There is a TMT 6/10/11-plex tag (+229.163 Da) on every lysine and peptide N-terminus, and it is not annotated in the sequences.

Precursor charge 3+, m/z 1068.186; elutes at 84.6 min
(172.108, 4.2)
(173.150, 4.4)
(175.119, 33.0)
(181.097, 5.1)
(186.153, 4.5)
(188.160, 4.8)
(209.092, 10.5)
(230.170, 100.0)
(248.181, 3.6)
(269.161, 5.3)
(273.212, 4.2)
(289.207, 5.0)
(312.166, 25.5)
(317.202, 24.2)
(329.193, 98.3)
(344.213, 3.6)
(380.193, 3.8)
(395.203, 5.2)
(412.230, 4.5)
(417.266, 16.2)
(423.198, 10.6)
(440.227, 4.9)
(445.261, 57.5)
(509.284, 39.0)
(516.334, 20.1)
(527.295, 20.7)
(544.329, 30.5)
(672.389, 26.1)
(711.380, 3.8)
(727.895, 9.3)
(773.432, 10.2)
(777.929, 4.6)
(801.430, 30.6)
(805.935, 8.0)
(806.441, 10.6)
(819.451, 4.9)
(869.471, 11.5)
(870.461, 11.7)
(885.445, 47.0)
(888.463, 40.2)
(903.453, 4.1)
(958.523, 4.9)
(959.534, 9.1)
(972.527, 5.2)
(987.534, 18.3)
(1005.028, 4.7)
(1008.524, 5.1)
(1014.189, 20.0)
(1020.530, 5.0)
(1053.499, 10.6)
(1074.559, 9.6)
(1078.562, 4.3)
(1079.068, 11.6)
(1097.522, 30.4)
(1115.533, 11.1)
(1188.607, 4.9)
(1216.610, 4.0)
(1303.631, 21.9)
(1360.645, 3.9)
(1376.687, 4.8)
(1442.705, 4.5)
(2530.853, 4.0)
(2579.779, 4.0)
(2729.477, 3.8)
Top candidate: SQVQESVSNDTM[Oxidation]VKPDSSTTPT[Phospho]PGR
Confidence: 55%
Other possibilities: SQVQESVSNDTM[Oxidation]VKPDSSTT[Phospho]PTPGR 30%; SQVQESVSNDTM[Oxidation]VKPDSST[Phospho]TPTPGR 5%
Protein match: Phototropin-2 (PHOT2, P93025)
Location: 284-308
Interpreted peaks, taking the likeliest candidate: 175.119 -> y1; 230.170 -> tag ion; 289.207 -> a1; 312.166 -> y3-17; 317.202 -> b1; 329.193 -> y3; 412.230 -> y4-98; 417.266 -> a2; 445.261 -> b2; 509.284 -> y5-98; 516.334 -> a3; 544.329 -> b3; 672.389 -> b4; 711.380 -> y7-98; 727.895 -> y12-98^2; 773.432 -> a5; 801.430 -> b5; 885.445 -> y9-98; 888.463 -> b6; 959.534 -> a7; 987.534 -> b7; 1074.559 -> b8; 1097.522 -> y11-98; 1188.607 -> b9; 1303.631 -> b10

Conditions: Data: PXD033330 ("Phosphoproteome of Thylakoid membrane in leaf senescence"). The sample was sourced from Arabidopsis thaliana. The study asks how the thylakoid kinase STN7 affects leaf senescence in Arabidopsis. Thylakoid membrane proteomes and phosphoproteomes from wild type and stn7 mutant leaves across senescence were compared using 6-plex TMT labelling, with all conditions mixed in each run. Experimental condition: material: leaf thylakoid membrane; extract: phosphopeptides (Fe3+-NTA IMAC enrichment); fraction: 03. The proteins were cleaved with trypsin. Spectra from Q Exactive.